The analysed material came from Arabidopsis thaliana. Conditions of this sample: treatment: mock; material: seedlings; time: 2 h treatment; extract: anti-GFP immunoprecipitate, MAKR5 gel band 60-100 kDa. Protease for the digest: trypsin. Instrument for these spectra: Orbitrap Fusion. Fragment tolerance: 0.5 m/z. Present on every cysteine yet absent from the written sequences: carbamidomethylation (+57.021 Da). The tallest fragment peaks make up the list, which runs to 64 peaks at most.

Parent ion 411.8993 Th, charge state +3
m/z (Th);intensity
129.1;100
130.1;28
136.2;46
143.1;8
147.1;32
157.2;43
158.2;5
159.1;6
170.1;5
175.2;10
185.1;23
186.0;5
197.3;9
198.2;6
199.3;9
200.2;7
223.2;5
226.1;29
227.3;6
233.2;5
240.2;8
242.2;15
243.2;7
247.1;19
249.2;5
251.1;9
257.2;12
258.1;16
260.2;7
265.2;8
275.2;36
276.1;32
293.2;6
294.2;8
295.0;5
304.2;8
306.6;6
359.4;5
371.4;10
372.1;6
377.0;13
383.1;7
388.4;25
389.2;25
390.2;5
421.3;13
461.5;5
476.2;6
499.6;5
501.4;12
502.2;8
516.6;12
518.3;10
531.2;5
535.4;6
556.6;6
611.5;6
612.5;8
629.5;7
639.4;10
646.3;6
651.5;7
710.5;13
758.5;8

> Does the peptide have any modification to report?
No.

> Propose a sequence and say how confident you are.
SPQYEQLLKK (0.99)

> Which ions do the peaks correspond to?
129.1	y1-H2O
136.2	imm(Y)
157.2	a2
275.2	y2
147.1	y1
388.4	y3
185.1	b2
257.2	y2-H2O
501.4	y4
758.5	y6
612.5	y5-NH3
629.5	y5
476.2	b4
461.5	y7²⁺

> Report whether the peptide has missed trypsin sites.
1, namely after K9.